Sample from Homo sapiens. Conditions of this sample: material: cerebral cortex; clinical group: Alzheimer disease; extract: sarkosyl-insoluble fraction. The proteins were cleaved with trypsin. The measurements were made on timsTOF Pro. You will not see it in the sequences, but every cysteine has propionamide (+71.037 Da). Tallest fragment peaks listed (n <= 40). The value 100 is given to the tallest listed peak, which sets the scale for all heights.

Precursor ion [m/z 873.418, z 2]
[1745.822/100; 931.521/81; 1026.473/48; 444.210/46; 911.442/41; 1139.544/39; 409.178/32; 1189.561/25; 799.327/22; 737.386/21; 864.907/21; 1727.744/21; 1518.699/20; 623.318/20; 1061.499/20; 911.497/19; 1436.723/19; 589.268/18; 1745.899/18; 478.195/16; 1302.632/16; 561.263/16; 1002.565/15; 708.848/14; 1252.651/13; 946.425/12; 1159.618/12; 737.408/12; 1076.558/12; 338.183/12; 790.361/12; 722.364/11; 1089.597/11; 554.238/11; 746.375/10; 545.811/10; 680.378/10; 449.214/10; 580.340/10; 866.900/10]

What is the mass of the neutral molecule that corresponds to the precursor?
The m/z less the proton mass (1.00728), all multiplied by 2, is 1744.821 Da.

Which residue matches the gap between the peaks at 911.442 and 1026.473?
The spacing of 115.031 matches aspartate (D), whose residue mass is 115.027.

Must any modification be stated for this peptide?
No reportable modification.

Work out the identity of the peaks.
m/z 338.183: y2
m/z 444.210: b4
m/z 449.214: y3-NH3
m/z 561.263: y9-H2O^2
m/z 589.268: b5-H2O
m/z 680.378: y5
m/z 737.386: y6
m/z 864.907: prec-NH3^2
m/z 911.442: y7
m/z 1026.473: y8
m/z 1139.544: y9
m/z 1302.632: y10
m/z 1518.699: y12
m/z 1745.822: prec

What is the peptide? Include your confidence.
VQDTYLDCGTLQYR, very high

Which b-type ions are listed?
b4.